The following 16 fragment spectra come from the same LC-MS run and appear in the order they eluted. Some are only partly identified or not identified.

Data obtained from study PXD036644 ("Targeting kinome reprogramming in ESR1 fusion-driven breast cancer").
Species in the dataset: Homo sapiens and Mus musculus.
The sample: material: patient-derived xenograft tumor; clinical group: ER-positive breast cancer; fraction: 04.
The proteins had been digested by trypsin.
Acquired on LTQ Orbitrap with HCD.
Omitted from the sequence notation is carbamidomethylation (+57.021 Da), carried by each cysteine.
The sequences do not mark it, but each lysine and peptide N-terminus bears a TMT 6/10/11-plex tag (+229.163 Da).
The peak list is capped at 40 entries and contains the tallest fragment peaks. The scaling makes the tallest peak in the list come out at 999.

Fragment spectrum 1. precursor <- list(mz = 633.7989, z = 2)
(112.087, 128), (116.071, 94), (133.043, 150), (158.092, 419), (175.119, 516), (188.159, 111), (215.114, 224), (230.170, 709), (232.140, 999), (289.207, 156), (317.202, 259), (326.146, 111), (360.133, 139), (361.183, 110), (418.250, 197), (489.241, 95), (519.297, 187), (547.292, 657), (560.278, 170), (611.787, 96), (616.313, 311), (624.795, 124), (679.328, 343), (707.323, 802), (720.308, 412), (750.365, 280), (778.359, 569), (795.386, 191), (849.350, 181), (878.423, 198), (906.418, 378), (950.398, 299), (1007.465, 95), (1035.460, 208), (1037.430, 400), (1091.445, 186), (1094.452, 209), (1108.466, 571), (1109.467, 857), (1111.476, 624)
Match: STECAQEGR
Chance of being right: 99%
Alternatives: none in contention
Peak labels:
y1 175.119
y2 232.140
y3 361.183
y4 489.241
y5 560.278
y6 720.308
y7 849.350
y8 950.398
b1 317.202
b2 418.250
b3 547.292
b4 707.323
b5 778.359
b6 906.418
b7 1035.460
y1-NH3 158.092
y2-NH3 215.114
a1 289.207
a3 519.297
a4 679.328
a5 750.365
a6 878.423
a7 1007.465
p-H2O 2+ 624.795
internal CAQ 360.133
imm. R-NH3 112.087
imm. C(cam) 133.043
tag ion 230.170

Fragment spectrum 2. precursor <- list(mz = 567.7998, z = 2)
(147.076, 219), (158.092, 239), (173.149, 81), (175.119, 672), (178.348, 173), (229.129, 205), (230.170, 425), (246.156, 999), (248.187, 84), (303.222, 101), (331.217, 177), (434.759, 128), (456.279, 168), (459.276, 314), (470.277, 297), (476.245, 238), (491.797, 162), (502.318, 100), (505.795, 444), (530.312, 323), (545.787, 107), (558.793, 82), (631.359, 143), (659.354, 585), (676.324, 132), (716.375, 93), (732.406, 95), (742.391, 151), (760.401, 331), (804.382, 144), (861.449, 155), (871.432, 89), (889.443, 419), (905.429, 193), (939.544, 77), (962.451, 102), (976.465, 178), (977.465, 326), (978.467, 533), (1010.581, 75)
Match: TQAETEAR
Chance of being right: 99%
Alternatives: none in contention
Peak labels:
y1 175.119
y2 246.156
y4 476.245
y6 676.324
y7 804.382
b1 331.217
b2 459.276
b3 530.312
b4 659.354
b5 760.401
b6 889.443
y1-NH3 158.092
y2-NH3 229.129
b5-H2O 742.391
b6-H2O 871.432
a1 303.222
a3 502.318
a4 631.359
a5 732.406
a6 861.449
p-H2O 2+ 558.793
tag ion 230.170

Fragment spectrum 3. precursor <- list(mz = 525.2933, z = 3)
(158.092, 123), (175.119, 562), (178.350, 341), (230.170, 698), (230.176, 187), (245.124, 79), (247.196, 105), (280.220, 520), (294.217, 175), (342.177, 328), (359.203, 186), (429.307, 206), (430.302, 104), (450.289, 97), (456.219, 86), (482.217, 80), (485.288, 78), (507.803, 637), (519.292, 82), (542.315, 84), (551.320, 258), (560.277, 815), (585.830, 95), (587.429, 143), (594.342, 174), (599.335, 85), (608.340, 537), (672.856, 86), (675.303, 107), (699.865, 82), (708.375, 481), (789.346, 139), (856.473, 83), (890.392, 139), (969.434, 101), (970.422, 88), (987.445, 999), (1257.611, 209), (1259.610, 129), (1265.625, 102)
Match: KPTNDSNPSR
Chance of being right: 99%
Alternatives: none in contention
Peak labels:
y1 175.119
y3 359.203
y5 560.277
y6 675.303
y7 789.346
y8 890.392
y9 987.445
b1 587.429
b1 2+ 294.217
b4 2+ 450.289
b5 2+ 507.803
b6 2+ 551.320
b7 2+ 608.340
y1-NH3 158.092
y2-NH3 245.124
y3-NH3 342.177
y4-NH3 456.219
y9-H2O 969.434
y9-NH3 970.422
b6-H2O 2+ 542.315
b7-H2O 2+ 599.335
p-H2O 3+ 519.292
tag ion 230.170

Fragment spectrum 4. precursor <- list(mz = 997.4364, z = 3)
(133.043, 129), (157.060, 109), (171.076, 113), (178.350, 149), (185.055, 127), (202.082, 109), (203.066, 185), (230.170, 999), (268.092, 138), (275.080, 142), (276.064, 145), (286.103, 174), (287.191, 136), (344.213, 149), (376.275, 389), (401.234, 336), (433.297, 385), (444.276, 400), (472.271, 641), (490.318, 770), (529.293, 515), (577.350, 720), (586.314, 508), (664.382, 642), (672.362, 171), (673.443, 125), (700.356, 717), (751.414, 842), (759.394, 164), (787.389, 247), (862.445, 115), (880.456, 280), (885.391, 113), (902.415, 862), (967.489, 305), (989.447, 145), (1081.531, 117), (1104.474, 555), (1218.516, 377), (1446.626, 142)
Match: GGGAGGNSDSDNLDSTDCNSESSSGGK
Chance of being right: 50%
Alternatives: GGGAGGNSDSDNIDSTDCNSESSSGGK (50%)
Leucine and isoleucine cannot be told apart here.
Peak labels, assuming the first:
y1 376.275
y2 433.297
y3 490.318
y4 577.350
y5 664.382
y6 751.414
y7 880.456
y8 967.489
y9 1081.531
b1 287.191
b2 344.213
b3 401.234
b4 472.271
b5 529.293
b6 586.314
b7 700.356
b8 787.389
b9 902.415
b10 989.447
b11 1104.474
b12 1218.516
b14 1446.626
y7-H2O 862.445
b9-NH3 885.391
a4 444.276
a7 672.362
a8 759.394
internal SD-H2O 185.055
internal NS 202.082
internal SD 203.066
internal CN 275.080
internal DC 276.064
imm. C(cam) 133.043
tag ion 230.170

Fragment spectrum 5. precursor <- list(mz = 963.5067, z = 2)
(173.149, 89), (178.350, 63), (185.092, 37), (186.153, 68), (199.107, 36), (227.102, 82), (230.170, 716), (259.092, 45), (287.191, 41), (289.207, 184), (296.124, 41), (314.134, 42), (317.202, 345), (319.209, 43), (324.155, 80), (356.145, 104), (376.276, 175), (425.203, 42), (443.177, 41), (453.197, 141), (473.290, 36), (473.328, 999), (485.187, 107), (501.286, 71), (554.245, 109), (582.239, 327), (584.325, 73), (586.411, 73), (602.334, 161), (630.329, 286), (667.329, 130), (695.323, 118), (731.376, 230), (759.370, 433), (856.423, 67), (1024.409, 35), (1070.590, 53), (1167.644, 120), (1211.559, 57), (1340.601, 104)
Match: SPSEEPPEEEIPK
Chance of being right: 99%
Alternatives: none in contention
Peak labels:
y1 376.276
y2 473.328
y3 586.411
y7 1070.590
y8 1167.644
y8 2+ 584.325
b1 317.202
b3 501.286
b4 630.329
b5 759.370
b6 856.423
b9 1211.559
b10 1340.601
a1 289.207
a3 473.290
a4 602.334
a5 731.376
internal PS 185.092
internal EP-CO 199.107
internal EP 227.102
internal EE 259.092
internal PSE-H2O 296.124
internal PSE 314.134
internal EPP 324.155
internal EEP 356.145
internal PSEE 443.177
internal EEPP 453.197
internal PEEE 485.187
internal PPEEE 582.239
internal PPEEEI 695.323
tag ion 230.170

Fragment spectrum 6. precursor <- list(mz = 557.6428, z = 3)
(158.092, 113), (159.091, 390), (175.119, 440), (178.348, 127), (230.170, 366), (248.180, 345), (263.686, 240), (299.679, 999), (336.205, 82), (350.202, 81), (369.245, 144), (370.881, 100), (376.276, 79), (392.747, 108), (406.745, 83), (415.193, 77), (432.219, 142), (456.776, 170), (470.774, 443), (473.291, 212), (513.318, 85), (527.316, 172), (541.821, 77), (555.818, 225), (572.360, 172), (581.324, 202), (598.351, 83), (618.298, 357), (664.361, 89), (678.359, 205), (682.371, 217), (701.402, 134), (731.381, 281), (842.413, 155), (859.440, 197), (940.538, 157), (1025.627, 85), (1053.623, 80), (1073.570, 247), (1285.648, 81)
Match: RPDTLQLWQER
Chance of being right: 99%
Alternatives: none in contention
Peak labels:
y1 175.119
y3 432.219
y4 618.298
y5 731.381
y6 859.440
y8 1073.570
y10 1285.648
b3 598.351
b3 2+ 299.679
b4 2+ 350.202
b5 2+ 406.745
b6 940.538
b6 2+ 470.774
b7 1053.623
b7 2+ 527.316
y1-NH3 158.092
y3-NH3 415.193
y6-NH3 842.413
b3-NH3 581.324
b4-NH3 682.371
a7 1025.627
imm. W 159.091
tag ion 230.170

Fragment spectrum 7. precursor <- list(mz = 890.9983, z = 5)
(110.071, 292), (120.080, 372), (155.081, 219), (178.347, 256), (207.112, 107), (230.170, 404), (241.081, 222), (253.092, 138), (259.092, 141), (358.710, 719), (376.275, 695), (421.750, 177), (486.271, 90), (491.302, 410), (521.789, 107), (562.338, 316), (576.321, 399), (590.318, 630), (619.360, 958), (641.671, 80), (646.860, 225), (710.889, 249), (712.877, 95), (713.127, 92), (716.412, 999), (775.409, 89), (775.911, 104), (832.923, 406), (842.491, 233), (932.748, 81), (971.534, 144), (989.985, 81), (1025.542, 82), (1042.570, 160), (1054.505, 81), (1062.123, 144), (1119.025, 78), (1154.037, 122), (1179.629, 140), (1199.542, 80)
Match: LLRDDEAHLQEDQGEEECFHDCSASFEEEPGADK
Chance of being right: 99%
Alternatives: none in contention
Peak labels:
y1 376.275
y2 491.302
y3 562.338
y4 619.360
y5 716.412
y5 2+ 358.710
b5 842.491
b5 2+ 421.750
b6 971.534
b6 2+ 486.271
b7 1042.570
b7 2+ 521.789
b8 1179.629
b8 2+ 590.318
b9 2+ 646.860
b10 2+ 710.889
b11 2+ 775.409
b12 2+ 832.923
b15 2+ 989.985
b16 2+ 1054.505
b17 2+ 1119.025
b21 3+ 932.748
b7-NH3 1025.542
internal PG 155.081
internal EE-H2O 241.081
internal HD 253.092
internal EE 259.092
imm. H 110.071
imm. F 120.080
tag ion 230.170
b11 2+ iso1 775.911

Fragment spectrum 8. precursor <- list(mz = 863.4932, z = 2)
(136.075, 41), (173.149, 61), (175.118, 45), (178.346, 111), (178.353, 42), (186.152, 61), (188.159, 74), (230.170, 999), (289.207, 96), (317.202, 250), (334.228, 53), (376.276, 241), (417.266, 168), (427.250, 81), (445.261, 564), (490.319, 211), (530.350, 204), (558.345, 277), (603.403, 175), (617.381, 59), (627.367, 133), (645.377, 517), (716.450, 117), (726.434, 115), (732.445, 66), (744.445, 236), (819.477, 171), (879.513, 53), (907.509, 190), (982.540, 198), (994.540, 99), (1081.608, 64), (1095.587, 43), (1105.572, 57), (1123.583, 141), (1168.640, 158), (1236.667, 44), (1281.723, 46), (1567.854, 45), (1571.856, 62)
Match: SQISVYSELNK
Chance of being right: 99%
Alternatives: none in contention
Peak labels:
y1 376.276
y2 490.319
y3 603.403
y4 732.445
y5 819.477
y6 982.540
y7 1081.608
y8 1168.640
y9 1281.723
b1 317.202
b2 445.261
b3 558.345
b4 645.377
b5 744.445
b6 907.509
b7 994.540
b8 1123.583
b9 1236.667
b2-H2O 427.250
b4-H2O 627.367
b5-H2O 726.434
b8-H2O 1105.572
a1 289.207
a2 417.266
a3 530.350
a4 617.381
a5 716.450
a6 879.513
a8 1095.587
imm. Y 136.075
tag ion 230.170

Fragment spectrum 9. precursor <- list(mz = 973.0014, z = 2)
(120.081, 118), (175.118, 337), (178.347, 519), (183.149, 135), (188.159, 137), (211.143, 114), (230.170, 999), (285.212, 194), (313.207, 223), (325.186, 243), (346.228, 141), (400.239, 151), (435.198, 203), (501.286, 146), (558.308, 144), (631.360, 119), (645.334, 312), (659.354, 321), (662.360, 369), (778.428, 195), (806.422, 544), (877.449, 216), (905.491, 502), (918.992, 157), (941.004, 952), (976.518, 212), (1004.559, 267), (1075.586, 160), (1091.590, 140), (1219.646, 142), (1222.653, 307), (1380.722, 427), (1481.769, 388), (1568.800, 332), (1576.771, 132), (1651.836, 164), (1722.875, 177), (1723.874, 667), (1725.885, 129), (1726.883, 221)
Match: M[+15.9949]STGTFVVSQPLNYR
Chance of being right: 99%
Alternatives: none in contention
Peak labels:
y1 175.118
y5 662.360
y7 877.449
y8 976.518
y9 1075.586
y10 1222.653
y13 1481.769
y14 1568.800
y3-NH3 435.198
y5-NH3 645.334
b2-CH4SO 400.239
b3-CH4SO 501.286
b4-CH4SO 558.308
b5-CH4SO 659.354
b6-CH4SO 806.422
b7-CH4SO 905.491
b8-CH4SO 1004.559
b9-CH4SO 1091.590
b10-CH4SO 1219.646
p-CH4SO 2+ 941.004
internal PLN 325.186
imm. F 120.081
tag ion 230.170

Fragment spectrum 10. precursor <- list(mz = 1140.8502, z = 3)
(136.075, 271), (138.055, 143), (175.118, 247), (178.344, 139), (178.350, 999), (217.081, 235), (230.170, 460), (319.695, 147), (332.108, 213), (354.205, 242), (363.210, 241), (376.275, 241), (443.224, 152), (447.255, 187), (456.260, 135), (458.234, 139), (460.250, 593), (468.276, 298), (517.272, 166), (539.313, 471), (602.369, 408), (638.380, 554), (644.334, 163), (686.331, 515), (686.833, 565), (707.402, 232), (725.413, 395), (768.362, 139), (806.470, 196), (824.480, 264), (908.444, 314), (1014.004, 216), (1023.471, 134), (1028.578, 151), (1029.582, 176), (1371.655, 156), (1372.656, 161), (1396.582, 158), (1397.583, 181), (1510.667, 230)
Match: THAVSVSETDDYAEIIDEEDTYTM[+15.9949]PSTR
Chance of being right: 90%
Alternatives: none in contention
Peak labels:
y1 175.118
y4 460.250
b2 468.276
b3 539.313
b4 638.380
b4 2+ 319.695
b5 725.413
b5 2+ 363.210
b6 824.480
b7 2+ 456.260
b11 1371.655
b11 2+ 686.331
y4-NH3 443.224
y6-CH4SO 644.334
y8-CH4SO 908.444
y9-CH4SO 1023.471
y12-CH4SO 1396.582
b5-H2O 707.402
b5-H2O 2+ 354.205
b6-H2O 806.470
b7-H2O 2+ 447.255
internal SE 217.081
internal TDD 332.108
imm. Y 136.075
tag ion 230.170
b11 2+ iso1 686.833
b11 iso1 1372.656
y12-CH4SO iso1 1397.583

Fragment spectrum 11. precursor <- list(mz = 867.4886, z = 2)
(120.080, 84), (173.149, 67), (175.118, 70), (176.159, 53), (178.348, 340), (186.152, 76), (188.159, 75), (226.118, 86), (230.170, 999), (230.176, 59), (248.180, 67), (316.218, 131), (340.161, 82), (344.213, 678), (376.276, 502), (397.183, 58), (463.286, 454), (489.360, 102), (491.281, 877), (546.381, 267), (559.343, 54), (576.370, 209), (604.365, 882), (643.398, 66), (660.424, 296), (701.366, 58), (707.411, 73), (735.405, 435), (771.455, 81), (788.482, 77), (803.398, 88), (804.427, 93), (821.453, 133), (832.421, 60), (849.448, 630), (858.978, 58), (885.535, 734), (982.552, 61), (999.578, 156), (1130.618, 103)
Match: NFLMNPQNGLK
Chance of being right: 99%
Alternatives: none in contention
Peak labels:
y1 376.276
y2 489.360
y3 546.381
y4 660.424
y5 788.482
y6 885.535
y7 999.578
y8 1130.618
b1 344.213
b2 491.281
b3 604.365
b4 735.405
b5 849.448
y4-NH3 643.398
y5-NH3 771.455
y7-NH3 982.552
b5-NH3 832.421
a1 316.218
a2 463.286
a3 576.370
a4 707.411
a5 821.453
p-NH3 2+ 858.978
internal PQ 226.118
internal NPQ 340.161
internal PQNG 397.183
imm. F 120.080
tag ion 230.170

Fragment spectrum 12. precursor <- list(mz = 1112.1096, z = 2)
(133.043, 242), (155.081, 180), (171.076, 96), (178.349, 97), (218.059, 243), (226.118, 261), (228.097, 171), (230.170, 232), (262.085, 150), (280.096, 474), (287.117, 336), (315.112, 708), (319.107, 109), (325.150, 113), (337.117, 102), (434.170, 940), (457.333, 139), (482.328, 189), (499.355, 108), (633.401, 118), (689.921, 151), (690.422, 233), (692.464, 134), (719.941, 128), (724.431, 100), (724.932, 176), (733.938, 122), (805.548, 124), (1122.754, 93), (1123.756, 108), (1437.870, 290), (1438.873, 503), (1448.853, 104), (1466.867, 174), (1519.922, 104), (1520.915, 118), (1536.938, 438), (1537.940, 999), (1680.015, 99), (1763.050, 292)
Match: LRPLLSQLGGNSVPQPGCT
Chance of being right: 90%
Alternatives: none in contention
Peak labels:
y2 280.096
y3 337.117
y4 434.170
b2 499.355
b11 2+ 689.921
y2-H2O 262.085
y3-H2O 319.107
b2-NH3 482.328
b4-NH3 692.464
b5-NH3 805.548
b12-H2O 2+ 724.431
internal PGC 315.112
imm. C(cam) 133.043
tag ion 230.170
b11 2+ iso1 690.422
b12-H2O 2+ iso1 724.932

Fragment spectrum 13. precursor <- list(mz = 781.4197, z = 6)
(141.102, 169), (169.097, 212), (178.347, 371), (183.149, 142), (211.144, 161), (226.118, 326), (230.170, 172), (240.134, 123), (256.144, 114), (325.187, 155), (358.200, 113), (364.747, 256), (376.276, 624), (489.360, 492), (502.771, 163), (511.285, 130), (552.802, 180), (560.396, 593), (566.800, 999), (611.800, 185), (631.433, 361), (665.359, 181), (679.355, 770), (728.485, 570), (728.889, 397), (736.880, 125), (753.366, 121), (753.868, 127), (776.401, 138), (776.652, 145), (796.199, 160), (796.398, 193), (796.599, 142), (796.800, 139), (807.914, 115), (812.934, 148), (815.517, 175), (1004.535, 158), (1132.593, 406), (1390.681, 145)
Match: VRDDAAFQPQVPAPPQPRPPGHEEPWPIVLSTESPAALK
Chance of being right: 90%
Alternatives: none in contention
Peak labels:
y1 376.276
y2 489.360
y3 560.396
y4 631.433
y5 728.485
y5 2+ 364.747
y6 815.517
b4 2+ 358.200
b7 1004.535
b7 2+ 502.771
b8 1132.593
b8 2+ 566.800
b10 2+ 679.355
b11 2+ 728.889
b13 2+ 812.934
internal PA-CO 141.102
internal PA 169.097
internal PI-CO 183.149
internal PI 211.144
internal QP 226.118
internal PAA 240.134
internal PQV 325.187
tag ion 230.170

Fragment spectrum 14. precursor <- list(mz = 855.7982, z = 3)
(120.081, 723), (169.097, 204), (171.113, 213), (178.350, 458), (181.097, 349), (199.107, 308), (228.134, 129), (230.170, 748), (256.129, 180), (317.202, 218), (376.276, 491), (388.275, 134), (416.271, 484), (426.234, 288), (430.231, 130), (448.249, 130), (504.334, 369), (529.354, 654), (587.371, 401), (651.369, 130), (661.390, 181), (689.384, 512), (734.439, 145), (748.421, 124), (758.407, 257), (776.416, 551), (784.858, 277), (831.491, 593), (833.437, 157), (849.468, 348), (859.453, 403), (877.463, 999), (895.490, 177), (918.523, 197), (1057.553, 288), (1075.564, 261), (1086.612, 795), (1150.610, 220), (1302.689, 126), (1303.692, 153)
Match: SVLCSTPTINIPASPFM[+15.9949]QK
Chance of being right: 99%
Alternatives: none in contention
Peak labels:
y1 376.276
y2 504.334
y3 651.369
y5 895.490
y5 2+ 448.249
y8 1150.610
b1 317.202
b2 416.271
b3 529.354
b4 689.384
b5 776.416
b6 877.463
b8 1075.564
b10 1302.689
y3-CH4SO 587.371
y4-CH4SO 734.439
y5-CH4SO 831.491
y6-CH4SO 918.523
y8-CH4SO 1086.612
b5-H2O 758.407
b6-H2O 859.453
b8-H2O 1057.553
a2 388.275
a4 661.390
a5 748.421
a6 849.468
internal PA 169.097
internal TP-CO 171.113
internal TP-H2O 181.097
internal TP 199.107
internal IN 228.134
internal PAS 256.129
internal PTIN 426.234
imm. F 120.081
tag ion 230.170
b10 iso1 1303.692

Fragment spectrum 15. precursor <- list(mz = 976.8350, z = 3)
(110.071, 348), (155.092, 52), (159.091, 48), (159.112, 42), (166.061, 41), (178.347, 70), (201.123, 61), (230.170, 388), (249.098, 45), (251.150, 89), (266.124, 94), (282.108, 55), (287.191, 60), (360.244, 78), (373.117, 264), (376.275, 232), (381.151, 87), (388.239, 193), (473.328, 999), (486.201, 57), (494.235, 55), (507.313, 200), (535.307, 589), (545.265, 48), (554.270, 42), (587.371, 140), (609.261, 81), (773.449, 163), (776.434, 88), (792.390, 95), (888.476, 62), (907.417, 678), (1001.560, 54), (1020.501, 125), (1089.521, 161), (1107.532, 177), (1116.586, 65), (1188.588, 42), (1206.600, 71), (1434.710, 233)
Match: GTFPCDISVLDIHQDLDWNPK
Chance of being right: 99%
Alternatives: none in contention
Peak labels:
y1 376.275
y2 473.328
y3 587.371
y4 773.449
y5 888.476
y6 1001.560
y7 1116.586
b1 287.191
b2 388.239
b3 535.307
b5 792.390
b6 907.417
b7 1020.501
b8 1107.532
b9 1206.600
b11 1434.710
b8-H2O 1089.521
b9-H2O 1188.588
a2 360.244
a3 507.313
internal IS 201.123
internal IH 251.150
internal HQ 266.124
internal PCD 373.117
internal HQD 381.151
internal PCDI 486.201
internal DIHQ 494.235
imm. H 110.071
imm. W 159.091
tag ion 230.170

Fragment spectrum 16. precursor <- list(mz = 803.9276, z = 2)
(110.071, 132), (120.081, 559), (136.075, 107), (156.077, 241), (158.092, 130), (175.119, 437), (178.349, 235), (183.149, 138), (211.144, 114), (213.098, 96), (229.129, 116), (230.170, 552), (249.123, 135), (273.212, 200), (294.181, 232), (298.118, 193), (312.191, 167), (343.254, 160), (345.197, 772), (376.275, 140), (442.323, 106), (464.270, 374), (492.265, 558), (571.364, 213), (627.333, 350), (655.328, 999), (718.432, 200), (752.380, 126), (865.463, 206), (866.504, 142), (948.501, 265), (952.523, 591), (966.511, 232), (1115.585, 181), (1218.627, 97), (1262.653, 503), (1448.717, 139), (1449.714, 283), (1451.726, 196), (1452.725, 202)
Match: DFYPLTFFTAR
Chance of being right: 99%
Alternatives: none in contention
Peak labels:
y1 175.119
y8 952.523
y9 1115.585
y10 1262.653
b1 345.197
b2 492.265
b3 655.328
b4 752.380
b5 865.463
b6 966.511
y1-NH3 158.092
y2-NH3 229.129
b6-H2O 948.501
a2 464.270
a3 627.333
internal PL-CO 183.149
internal PL 211.144
internal TF 249.123
internal PLT-H2O 294.181
internal PLT 312.191
imm. F 120.081
imm. Y 136.075
tag ion 230.170